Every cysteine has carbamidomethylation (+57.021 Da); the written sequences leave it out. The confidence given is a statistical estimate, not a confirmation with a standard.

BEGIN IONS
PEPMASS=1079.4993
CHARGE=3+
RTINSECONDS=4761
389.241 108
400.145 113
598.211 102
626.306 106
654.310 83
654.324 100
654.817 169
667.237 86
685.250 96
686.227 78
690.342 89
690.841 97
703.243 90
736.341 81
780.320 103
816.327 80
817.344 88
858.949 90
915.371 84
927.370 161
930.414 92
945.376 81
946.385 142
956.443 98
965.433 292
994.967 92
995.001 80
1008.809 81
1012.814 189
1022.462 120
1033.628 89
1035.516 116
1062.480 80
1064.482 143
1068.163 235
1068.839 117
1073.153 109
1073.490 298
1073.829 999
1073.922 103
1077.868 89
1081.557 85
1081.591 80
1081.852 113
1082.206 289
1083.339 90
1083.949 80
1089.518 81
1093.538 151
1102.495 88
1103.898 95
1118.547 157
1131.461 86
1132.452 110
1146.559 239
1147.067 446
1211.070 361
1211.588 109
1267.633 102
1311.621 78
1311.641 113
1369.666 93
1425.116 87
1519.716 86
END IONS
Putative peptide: EAENGDSLEGFVLCHSIAGGTGSGMGSNILEK
Match probability: 90%
Calculated monoisotopic mass: 3235.4762 Da
Precursor error: -0.0 ppm
Share of listed intensity explained: 49%
Cleavages seen: 8 of 31
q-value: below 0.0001
Measured neutral mass: 3235.476 Da
Order taken from the database: E1-S7, G10-V12, L13-A18, T21-G22, S23-I29, L30-K32
What each peak is: precursor-NH3³⁺ (1073.83), y23²⁺ M+1 (1147.07), y24²⁺ (1211.07), precursor-H2O³⁺ (1073.49), b18²⁺ (965.43), y23²⁺ (1146.56), b9-H2O (927.37), b21-NH3²⁺ (1064.48), b20²⁺ (1022.46), y10 (1035.52), b11-NH3 (1132.45), y3 (389.24), b6-H2O (598.21), y25²⁺ (1267.63), b18-H2O²⁺ (956.44), b7-H2O (685.25), y20²⁺ (994.97), b7 (703.24), b11-H2O (1131.46), y14²⁺ (654.31), b9 (945.38), b8 (816.33), b7-NH3 (686.23)

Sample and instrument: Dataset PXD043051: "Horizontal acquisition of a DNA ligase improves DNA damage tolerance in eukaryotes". Organism(s): Adineta vaga. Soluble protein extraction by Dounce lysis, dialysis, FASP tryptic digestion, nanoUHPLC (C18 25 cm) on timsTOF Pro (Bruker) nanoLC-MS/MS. Sample conditions: material: whole animal soluble protein extract. Digestion was done with trypsin. The peptides were measured on timsTOF Pro.